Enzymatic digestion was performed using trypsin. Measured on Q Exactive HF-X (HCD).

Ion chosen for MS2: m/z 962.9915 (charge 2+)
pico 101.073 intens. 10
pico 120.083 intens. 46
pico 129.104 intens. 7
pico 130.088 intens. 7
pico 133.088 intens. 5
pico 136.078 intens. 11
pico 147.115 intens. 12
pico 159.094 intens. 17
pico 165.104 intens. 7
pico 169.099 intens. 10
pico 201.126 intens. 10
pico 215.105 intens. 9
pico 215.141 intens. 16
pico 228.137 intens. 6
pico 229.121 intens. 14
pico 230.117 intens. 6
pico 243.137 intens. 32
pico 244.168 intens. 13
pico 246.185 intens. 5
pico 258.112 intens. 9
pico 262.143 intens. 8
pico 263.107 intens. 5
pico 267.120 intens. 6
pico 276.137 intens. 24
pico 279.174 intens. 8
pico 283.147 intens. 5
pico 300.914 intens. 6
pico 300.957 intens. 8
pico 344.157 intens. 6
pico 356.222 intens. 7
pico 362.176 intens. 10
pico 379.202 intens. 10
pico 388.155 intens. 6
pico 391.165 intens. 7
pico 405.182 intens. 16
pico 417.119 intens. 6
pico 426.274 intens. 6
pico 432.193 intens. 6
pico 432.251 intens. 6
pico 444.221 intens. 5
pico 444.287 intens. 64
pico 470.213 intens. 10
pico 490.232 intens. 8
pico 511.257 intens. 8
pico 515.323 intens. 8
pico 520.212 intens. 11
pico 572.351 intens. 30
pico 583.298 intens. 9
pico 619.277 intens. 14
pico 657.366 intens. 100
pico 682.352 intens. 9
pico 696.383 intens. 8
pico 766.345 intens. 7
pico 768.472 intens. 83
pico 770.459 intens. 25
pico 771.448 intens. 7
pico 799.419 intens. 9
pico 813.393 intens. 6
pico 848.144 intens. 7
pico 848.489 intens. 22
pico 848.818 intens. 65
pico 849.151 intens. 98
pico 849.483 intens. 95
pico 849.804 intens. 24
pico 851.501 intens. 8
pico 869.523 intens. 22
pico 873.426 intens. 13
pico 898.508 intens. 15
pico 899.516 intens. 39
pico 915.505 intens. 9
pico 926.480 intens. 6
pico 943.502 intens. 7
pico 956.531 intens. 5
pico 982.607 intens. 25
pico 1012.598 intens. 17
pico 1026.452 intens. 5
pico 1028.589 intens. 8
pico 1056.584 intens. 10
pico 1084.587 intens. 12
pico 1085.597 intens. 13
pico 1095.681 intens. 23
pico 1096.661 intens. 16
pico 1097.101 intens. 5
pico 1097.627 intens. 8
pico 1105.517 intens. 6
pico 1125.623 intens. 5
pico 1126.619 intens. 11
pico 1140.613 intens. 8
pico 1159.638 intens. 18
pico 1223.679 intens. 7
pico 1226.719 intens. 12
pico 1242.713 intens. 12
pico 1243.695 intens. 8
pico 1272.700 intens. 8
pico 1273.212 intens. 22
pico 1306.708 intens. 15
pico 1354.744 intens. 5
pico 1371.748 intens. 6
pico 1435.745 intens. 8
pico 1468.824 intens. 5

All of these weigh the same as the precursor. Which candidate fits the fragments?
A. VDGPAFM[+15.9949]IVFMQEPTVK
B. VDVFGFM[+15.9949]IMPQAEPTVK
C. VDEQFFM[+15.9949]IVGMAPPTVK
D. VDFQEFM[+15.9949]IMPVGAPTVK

Chosen: D (VDFQEFM[+15.9949]IMPVGAPTVK). Tally of matched b and y ions: 4 for A, 4 for B, 11 for C and 16 for D.

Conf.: 95%
Ions assigned: 101.073 -> immonium Q; 120.083 -> immonium F; 129.104 -> y1-H2O+; 130.088 -> y1-NH3+; 147.115 -> y1+; 215.105 -> b2+; 228.137 -> VGA internal; 246.185 -> y2+; 362.176 -> b3+; 391.165 -> DFQ internal; 405.182 -> FQE internal; 426.274 -> y4-H2O+; 444.287 -> y4+; 490.232 -> b4+; 515.323 -> y5+; 520.212 -> DFQE internal; 572.351 -> y6+; 619.277 -> b5+; 766.345 -> b6+; 768.472 -> y8+; 899.516 -> y9+; 1012.598 -> y10+; 1159.638 -> y11+; 1242.713 -> y12-CH4SO+; 1306.708 -> y12+; 1371.748 -> y13-CH4SO+; 1435.745 -> y13+
Probable co-eluting peptide: IEITNQMLIVIPQGLDK [z=2] - 243.137 -> b2+; 262.143 -> y2+; 356.222 -> b3+; 432.251 -> y4+; 657.366 -> y6+; 869.523 -> y8+; 943.502 -> b8+; 982.607 -> y9+; 1056.584 -> b9+